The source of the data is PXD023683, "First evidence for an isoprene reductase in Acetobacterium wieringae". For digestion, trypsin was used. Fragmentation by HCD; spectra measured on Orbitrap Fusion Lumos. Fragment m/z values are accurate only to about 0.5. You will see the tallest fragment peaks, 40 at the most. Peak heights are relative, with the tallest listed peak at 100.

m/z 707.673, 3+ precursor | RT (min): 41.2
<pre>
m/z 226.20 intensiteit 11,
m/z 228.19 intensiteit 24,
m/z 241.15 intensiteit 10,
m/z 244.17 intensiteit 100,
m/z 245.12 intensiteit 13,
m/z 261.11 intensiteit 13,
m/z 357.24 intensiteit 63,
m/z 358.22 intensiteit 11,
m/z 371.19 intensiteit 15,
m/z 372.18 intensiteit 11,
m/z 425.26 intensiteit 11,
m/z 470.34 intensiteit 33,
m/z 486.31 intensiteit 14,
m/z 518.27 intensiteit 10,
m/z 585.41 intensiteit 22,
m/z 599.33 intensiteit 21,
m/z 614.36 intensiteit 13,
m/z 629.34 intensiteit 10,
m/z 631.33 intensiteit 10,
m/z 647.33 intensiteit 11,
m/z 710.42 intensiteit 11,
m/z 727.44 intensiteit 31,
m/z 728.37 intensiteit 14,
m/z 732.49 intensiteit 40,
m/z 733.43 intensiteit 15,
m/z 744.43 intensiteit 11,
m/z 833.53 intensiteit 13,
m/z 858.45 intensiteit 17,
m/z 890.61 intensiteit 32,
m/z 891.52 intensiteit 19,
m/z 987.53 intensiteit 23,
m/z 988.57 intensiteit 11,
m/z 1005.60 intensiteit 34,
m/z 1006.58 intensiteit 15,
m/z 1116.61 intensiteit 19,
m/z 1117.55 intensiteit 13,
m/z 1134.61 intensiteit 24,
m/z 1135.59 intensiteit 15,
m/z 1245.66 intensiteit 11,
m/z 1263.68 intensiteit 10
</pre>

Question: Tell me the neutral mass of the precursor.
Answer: M = (m/z − 1.00728) × 3 = 2119.997 Da.

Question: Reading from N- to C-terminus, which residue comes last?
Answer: Lysine [K].

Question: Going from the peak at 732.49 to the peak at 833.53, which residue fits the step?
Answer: Gap: 101.04 | Match: threonine (T) | Residue mass: 101.05

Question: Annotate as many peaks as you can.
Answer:
ion	m/z
y2	244.17
y5	585.41
y6	732.49
y7	833.53
y8	890.61
y9	1005.60
y10	1134.61
y11	1263.68
b2	228.19
b5	599.33
b6	727.44
b7	858.45
b8	987.53
y2-H2O	226.20
y11-H2O	1245.66
b6-NH3	710.42
b3 or y3	357.24
y4 or b4	470.34
b9 or y10-H2O	1116.61
b6 13C	728.37
y6 13C	733.43
y8 13C	891.52
b8 13C	988.57
y9 13C	1006.58
y10 13C	1135.59

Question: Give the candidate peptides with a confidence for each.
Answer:
1. LNELEQMEEDGTFDLLPK | 99%

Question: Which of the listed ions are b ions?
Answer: b2, b5, b6, b7 and b8.

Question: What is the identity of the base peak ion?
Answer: Ion: y2. m/z: 244.17. Corresponds to the last 2 residues (PK), charge 1+.

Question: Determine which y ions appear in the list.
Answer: y2, y5, y6, y7, y8, y9, y10 and y11.

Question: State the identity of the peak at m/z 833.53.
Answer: m/z 833.53 is labelled y7, which refers to the last 7 residues (TFDLLPK), charge 1+.